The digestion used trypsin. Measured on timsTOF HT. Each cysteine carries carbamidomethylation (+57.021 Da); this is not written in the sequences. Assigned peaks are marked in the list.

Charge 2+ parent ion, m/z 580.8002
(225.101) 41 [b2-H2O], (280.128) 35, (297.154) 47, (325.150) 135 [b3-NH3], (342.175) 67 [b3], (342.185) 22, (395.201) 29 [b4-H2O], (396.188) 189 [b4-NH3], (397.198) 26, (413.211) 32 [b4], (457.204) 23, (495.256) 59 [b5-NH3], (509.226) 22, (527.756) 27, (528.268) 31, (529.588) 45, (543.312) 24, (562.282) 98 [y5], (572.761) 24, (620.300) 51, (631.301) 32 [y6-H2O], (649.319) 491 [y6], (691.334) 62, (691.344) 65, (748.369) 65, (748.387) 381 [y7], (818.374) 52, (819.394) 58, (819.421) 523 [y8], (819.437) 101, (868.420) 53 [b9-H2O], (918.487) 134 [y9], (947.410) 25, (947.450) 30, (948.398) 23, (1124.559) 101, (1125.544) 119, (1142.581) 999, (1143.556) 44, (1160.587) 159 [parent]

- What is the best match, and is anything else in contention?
  QNVAVSGTEQK 99%

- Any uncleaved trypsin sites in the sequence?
  No missed sites.

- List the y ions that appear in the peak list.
  y5, y6, y7, y8 and y9.